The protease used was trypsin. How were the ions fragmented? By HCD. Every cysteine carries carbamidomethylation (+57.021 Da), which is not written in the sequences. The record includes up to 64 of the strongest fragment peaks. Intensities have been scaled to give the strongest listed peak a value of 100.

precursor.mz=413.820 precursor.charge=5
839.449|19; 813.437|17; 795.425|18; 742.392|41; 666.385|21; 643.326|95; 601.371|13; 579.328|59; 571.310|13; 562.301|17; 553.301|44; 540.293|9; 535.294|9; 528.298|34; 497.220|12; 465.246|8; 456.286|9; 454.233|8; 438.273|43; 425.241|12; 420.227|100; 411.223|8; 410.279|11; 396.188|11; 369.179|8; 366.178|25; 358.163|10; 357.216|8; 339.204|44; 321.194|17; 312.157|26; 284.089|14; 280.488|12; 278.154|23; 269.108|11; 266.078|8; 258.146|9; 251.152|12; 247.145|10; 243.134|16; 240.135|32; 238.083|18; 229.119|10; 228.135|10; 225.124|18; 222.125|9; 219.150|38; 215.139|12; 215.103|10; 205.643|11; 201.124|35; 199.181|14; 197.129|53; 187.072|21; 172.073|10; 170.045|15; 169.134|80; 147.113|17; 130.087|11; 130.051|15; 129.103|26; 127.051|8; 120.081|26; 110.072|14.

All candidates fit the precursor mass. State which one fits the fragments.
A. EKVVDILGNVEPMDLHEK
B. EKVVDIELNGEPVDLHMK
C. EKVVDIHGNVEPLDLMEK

(B)

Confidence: high, 99%
Annotation: 110.072 is imm. H; 129.103 is y1-H2O; 130.087 is y1-NH3; 147.113 is y1; 169.134 is internal PV-CO; 172.073 is internal NG; 187.072 is internal GE; 197.129 is internal PV; 201.124 is internal DI-CO; 215.103 is internal VD; 215.139 is internal IE-CO; 225.124 is internal IE-H2O; 228.135 is internal LN; 229.119 is internal DI; 240.135 is b2-H2O; 243.134 is internal IE; 251.152 is internal LH; 258.146 is b2; 269.108 is internal HM; 278.154 is y2; 280.488 is y7^3+; 312.157 is internal PVD; 339.204 is b3-H2O; 357.216 is b3; 358.163 is internal DIE; 366.178 is internal DLH; 411.223 is y7-H2O^2+; 420.227 is y7^2+; 425.241 is internal PVDL; 438.273 is b4-H2O; 456.286 is b4; 465.246 is internal VDLH; 497.220 is internal DLHM; 528.298 is y4; 540.293 is b10-H2O^2+; 553.301 is b5-H2O; 562.301 is internal PVDLH; 571.310 is b5; 643.326 is y5; 666.385 is b6-H2O; 742.392 is y6; 795.425 is b7-H2O; 813.437 is b7; 839.449 is y7